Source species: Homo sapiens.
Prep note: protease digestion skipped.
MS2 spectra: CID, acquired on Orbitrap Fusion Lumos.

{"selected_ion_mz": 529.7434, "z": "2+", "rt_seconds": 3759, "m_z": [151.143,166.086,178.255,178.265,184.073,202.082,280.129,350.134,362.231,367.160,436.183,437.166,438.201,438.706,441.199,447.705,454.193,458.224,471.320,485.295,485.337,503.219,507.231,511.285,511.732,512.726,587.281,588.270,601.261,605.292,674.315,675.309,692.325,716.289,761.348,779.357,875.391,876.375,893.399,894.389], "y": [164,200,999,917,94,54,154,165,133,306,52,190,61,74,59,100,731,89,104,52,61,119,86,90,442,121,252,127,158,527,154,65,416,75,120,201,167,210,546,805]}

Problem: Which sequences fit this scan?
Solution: QTIDFSSNF
Confidence in the match: almost certain

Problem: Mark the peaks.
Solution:
- y1, 166.086
- internal SN-H2O, 184.073
- internal SN, 202.082
- y2, 280.129
- y3-NH3, 350.134
- y3, 367.160
- y4-H2O, 436.183
- y4-NH3, 437.166
- b4-NH3, 441.199
- y4, 454.193
- b4, 458.224
- b5-H2O, 587.281
- b5-NH3, 588.270
- y5, 601.261
- b5, 605.292
- b6-H2O, 674.315
- b6, 692.325
- y6, 716.289
- b7-H2O, 761.348
- b7, 779.357
- b8-H2O, 875.391
- b8-NH3, 876.375
- b8, 893.399

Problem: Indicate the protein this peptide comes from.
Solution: Enhancer of polycomb homolog 2 (EPC2, Q52LR7), residues 489 to 497.

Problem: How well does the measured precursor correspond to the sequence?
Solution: Calculation gives m/z 529.7431, hence an error of +0.6 ppm.

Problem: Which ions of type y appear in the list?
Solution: y1, y2, y3, y4, y5 and y6.